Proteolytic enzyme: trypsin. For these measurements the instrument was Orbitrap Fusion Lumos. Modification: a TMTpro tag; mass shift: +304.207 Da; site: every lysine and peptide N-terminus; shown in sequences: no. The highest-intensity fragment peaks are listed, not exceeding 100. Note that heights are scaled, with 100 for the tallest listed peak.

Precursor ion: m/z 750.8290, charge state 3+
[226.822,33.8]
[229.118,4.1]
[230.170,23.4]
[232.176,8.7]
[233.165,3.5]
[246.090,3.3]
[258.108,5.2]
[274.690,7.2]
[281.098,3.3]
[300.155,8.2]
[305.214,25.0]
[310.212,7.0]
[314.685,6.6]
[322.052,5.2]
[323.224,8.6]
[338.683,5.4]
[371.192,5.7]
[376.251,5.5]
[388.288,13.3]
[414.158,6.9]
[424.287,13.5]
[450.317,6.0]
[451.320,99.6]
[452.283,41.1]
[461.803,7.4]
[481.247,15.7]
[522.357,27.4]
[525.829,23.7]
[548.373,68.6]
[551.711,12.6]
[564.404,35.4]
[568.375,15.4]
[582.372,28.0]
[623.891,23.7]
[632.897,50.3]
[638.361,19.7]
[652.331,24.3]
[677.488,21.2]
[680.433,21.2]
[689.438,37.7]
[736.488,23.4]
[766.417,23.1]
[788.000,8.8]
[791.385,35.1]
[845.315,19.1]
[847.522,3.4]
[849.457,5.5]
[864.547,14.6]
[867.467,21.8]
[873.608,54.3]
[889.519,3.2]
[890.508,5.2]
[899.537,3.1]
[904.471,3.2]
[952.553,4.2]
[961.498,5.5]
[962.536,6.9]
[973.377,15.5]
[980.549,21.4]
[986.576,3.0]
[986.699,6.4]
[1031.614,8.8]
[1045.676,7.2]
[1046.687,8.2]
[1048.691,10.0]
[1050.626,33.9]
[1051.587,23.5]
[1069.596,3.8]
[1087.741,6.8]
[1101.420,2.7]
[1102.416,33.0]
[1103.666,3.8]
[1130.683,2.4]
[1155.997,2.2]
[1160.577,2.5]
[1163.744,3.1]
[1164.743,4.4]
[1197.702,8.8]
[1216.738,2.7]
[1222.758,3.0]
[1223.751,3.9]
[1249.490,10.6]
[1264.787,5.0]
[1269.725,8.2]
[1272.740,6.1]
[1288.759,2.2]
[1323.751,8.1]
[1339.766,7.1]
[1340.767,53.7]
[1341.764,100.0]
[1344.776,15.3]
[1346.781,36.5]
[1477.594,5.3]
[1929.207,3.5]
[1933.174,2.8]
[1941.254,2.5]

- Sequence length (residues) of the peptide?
  12 residues in total.

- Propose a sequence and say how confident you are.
  1. AKNQITLPVILK (confidence 0.99)

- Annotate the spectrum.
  {"305.214": "intact tag", "310.212": "int. LPV", "376.251": "b(1)+", "451.320": "y(1)+", "461.803": "b(3)++", "525.829": "b(4)++", "564.404": "y(2)+", "582.372": "b(5)++", "623.891": "b(6)-H2O++", "632.897": "b(6)++", "677.488": "y(3)+", "680.433": "b(7)-H2O++", "689.438": "b(7)++", "873.608": "y(5)+", "986.699": "y(6)+", "1087.741": "y(7)+", "1163.744": "b(5)+", "1164.743": "b(5)+ iso1", "1264.787": "b(6)+"}
Likely also present: FWQTLAK [z=2] - y(2)+ 522.357, b(2)+ 638.361, y(4)+ 736.488, b(3)+ 766.417, y(5)+ 864.547, b(4)+ 867.467, b(5)+ 980.549, y(6)+ 1050.626, b(6)+ 1051.587